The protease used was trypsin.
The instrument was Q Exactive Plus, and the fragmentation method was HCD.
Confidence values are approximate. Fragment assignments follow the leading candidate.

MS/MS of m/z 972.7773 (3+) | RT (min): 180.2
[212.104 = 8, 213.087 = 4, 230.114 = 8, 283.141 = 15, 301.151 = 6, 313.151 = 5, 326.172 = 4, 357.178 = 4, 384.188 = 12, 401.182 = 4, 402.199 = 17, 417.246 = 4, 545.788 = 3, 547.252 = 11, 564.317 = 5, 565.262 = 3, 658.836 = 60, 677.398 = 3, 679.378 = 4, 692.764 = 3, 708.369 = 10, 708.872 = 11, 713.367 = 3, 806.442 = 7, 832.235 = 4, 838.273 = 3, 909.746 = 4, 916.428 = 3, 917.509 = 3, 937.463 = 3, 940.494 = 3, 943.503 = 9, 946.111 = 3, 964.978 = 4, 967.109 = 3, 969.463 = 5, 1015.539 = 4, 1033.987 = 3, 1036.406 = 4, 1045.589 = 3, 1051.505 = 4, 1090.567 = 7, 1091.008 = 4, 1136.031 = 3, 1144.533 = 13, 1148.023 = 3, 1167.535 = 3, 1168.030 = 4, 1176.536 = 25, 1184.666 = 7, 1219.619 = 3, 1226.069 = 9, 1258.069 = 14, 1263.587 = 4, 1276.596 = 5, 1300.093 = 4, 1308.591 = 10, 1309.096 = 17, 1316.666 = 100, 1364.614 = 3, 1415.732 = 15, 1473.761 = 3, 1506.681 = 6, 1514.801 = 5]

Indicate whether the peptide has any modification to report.
Yes. Modification(s): oxidation on M10 and oxidation on M12.

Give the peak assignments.
212.104 -> internal TQ-H2O, 230.114 -> internal TQ, 283.141 -> b3-H2O, 301.151 -> b3, 326.172 -> internal VPE, 384.188 -> b4-H2O, 402.199 -> b4, 417.246 -> y3, 545.788 -> y8++, 547.252 -> b5-H2O, 564.317 -> y4, 565.262 -> b5, 658.836 -> y10++, 677.398 -> y5, 708.369 -> y11++, 708.872 -> y11++ iso1, 806.442 -> y6, 937.463 -> y15-CH4SO++, 943.503 -> y7, 967.109 -> prec-NH3+++, 969.463 -> y15++, 1033.987 -> y16++, 1090.567 -> y8, 1091.008 -> y17++, 1144.533 -> y19-CH4SO++, 1148.023 -> y18++, 1167.535 -> y19-H2O++, 1168.030 -> y19-NH3++, 1176.536 -> y19++, 1219.619 -> y9, 1226.069 -> y20-CH4SO++, 1258.069 -> y20++, 1276.596 -> y21-CH4SO++, 1308.591 -> y21++, 1309.096 -> y21++ iso1, 1316.666 -> y10, 1415.732 -> y11, 1514.801 -> y12

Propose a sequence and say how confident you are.
  ATQTYGNNEM[+15.9949]EM[+15.9949]VVPEFHELFIER | 0.99

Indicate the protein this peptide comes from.
BcDNA.GH06032 (BcDNA.GH06032, Q9Y139), residues 224 to 247 (shared; other genes: 1).

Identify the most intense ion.
The peak at m/z 1316.666 is y10: the last 10 residues (PEFHELFIER), charge 1+.

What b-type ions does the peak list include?
b3, b4 and b5.

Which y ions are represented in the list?
y3, y4, y5, y6, y7, y8, y9, y10, y11, y12, y15, y16, y17, y18, y19, y20 and y21.